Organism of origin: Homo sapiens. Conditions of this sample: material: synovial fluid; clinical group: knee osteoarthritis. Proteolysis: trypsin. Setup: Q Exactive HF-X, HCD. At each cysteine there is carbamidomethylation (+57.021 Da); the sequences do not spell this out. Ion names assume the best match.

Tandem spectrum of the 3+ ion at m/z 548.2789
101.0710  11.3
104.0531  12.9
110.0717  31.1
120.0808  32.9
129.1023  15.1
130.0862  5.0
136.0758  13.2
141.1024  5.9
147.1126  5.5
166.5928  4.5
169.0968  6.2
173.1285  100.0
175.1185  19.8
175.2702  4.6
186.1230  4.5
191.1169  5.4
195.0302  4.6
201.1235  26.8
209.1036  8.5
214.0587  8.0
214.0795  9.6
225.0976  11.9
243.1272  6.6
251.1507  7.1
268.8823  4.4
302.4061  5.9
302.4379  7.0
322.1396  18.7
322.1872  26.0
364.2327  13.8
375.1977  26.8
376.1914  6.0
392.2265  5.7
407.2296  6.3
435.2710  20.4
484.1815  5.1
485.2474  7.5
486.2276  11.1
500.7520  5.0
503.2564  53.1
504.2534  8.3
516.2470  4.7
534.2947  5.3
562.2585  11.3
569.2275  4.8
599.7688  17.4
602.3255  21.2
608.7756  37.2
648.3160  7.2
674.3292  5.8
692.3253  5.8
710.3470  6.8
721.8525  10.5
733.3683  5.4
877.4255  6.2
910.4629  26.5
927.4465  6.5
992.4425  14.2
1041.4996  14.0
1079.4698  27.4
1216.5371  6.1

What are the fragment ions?
- Imm-Q, 101.07
- Imm-M, 104.05
- Imm-H, 110.07
- a2, 173.13
- y1, 175.12
- b2, 201.12
- int(HS), 225.10
- y4-H2O++, 243.13
- int(LH), 251.15
- int(ILH), 364.23
- y3, 375.20
- y4-H2O, 485.25
- y4-NH3, 486.23
- y4, 503.26
- y11-H2O++, 599.77
- y5, 602.33
- y11++, 608.78
- y13++, 721.85
- y6, 733.37
- b9, 910.46
- y9, 992.44
- b10, 1041.50
- y10, 1079.47
- y11, 1216.54

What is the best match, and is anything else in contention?
TVILHSGSDMVQAER
P(correct): 0.99

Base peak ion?
The ion observed at m/z 173.1285 is a2. It represents the first 2 residues (TV), charge 1+, minus CO.

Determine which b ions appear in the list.
b2, b9 and b10.

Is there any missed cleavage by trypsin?
Zero missed sites.

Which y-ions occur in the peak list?
y1, y3, y4, y5, y6, y9, y10, y11 and y13.